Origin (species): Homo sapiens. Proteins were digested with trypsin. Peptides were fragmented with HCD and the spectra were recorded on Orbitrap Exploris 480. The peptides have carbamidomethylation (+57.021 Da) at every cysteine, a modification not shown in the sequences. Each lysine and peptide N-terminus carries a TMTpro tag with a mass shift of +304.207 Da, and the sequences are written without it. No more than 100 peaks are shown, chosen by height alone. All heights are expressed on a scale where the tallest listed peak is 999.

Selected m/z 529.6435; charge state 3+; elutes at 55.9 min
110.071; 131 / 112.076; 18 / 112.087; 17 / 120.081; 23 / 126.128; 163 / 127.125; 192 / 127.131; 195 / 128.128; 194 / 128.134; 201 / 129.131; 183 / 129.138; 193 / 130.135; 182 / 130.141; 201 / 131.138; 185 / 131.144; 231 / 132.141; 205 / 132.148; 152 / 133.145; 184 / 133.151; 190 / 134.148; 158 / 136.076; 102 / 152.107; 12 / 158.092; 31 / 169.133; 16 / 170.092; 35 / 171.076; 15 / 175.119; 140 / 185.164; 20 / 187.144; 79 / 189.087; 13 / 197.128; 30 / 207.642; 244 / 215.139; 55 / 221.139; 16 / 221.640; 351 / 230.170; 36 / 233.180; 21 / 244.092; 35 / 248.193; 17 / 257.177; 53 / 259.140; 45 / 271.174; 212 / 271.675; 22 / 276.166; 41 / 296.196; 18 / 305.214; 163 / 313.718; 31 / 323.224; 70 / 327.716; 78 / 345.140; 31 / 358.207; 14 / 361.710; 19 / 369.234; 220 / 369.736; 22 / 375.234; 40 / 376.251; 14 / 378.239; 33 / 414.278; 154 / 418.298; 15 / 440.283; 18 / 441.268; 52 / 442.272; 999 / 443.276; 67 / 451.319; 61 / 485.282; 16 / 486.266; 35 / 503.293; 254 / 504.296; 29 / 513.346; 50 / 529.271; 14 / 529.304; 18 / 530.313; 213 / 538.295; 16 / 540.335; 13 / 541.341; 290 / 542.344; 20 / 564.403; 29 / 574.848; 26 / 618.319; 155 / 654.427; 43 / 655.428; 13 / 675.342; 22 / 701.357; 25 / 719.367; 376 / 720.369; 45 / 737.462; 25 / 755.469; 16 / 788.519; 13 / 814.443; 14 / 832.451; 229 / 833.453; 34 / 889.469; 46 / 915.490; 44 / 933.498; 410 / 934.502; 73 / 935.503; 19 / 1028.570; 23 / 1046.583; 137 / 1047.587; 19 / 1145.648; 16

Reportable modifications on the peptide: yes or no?
The answer is no.

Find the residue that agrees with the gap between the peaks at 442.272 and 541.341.
That is a gap of 99.069, so it matches valine (V) (residue mass 99.068).

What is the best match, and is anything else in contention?
HVLTLTDQVTR [near certain, 99%]

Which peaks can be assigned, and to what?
[(110.071, "immonium H"), (112.087, "immonium R-NH3"), (126.128, "reporter"), (127.125, "reporter"), (127.131, "reporter"), (128.128, "reporter"), (128.134, "reporter"), (129.131, "reporter"), (129.138, "reporter"), (130.135, "reporter"), (130.141, "reporter"), (131.138, "reporter"), (131.144, "reporter"), (132.141, "reporter"), (132.148, "reporter"), (133.145, "reporter"), (133.151, "reporter"), (134.148, "reporter"), (158.092, "y1-NH3"), (175.119, "y1"), (187.144, "internal LT-CO"), (197.128, "internal LT-H2O"), (215.139, "internal LT"), (221.640, "b1^2"), (244.092, "internal DQ"), (259.140, "y2-NH3"), (271.174, "b2^2"), (271.675, "b2^2 M+1"), (276.166, "y2"), (305.214, "tag ion"), (327.716, "b3^2"), (345.140, "internal TDQ"), (358.207, "y3-NH3"), (369.234, "b4-H2O^2"), (369.736, "b4-H2O^2 M+1"), (375.234, "y3"), (378.239, "b4^2"), (414.278, "a1"), (442.272, "b1"), (443.276, "b1 M+1"), (485.282, "y4-H2O"), (486.266, "y4-NH3"), (503.293, "y4"), (504.296, "y4 M+1"), (513.346, "a2"), (541.341, "b2"), (542.344, "b2 M+1"), (618.319, "y5"), (654.427, "b3"), (655.428, "b3 M+1"), (701.357, "y6-H2O"), (719.367, "y6"), (720.369, "y6 M+1"), (737.462, "b4-H2O"), (755.469, "b4"), (814.443, "y7-H2O"), (832.451, "y7"), (833.453, "y7 M+1"), (915.490, "y8-H2O"), (933.498, "y8"), (934.502, "y8 M+1"), (935.503, "y8 M+2"), (1028.570, "y9-H2O"), (1046.583, "y9"), (1047.587, "y9 M+1"), (1145.648, "y10")]

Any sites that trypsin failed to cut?
Missed cleavages: none.

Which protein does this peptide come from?
Integrin beta-3 (ITGB3, P05106), residues 218 to 228.